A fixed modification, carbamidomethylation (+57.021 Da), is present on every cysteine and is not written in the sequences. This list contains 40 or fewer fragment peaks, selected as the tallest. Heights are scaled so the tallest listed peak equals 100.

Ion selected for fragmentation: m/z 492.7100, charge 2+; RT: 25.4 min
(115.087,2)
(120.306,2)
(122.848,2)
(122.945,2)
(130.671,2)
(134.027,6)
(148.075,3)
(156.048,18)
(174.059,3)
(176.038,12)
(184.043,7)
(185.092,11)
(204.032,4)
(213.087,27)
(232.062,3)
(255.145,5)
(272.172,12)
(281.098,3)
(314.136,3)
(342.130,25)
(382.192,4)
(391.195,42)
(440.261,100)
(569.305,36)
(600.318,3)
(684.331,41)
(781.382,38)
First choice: (carb)-CPDEPAPR (probable)
Formula: C39H61N13O15S
Precursor error: -7.7 ppm
Intensity explained: 82%
Backbone bonds with an ion: 5 of 7
From protein: CCN family member 2 (CCN2, P29279)
Protein positions: 35-42
Protein's organism: Homo sapiens
Residues whose order the peaks leave open: P5-A6, P7-R8
Fragment assignments:
ion	m/z
internal PD-CO	185.092
internal PD	213.087
y2-NH3	255.145
y2	272.172
internal PDE	342.130
y7-H2O++	382.192
y7++	391.195
y4	440.261
y5	569.305
y6	684.331
y7	781.382

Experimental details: Organism: Homo sapiens. Protein digestion was performed with trypsin. Fragmentation mode: HCD.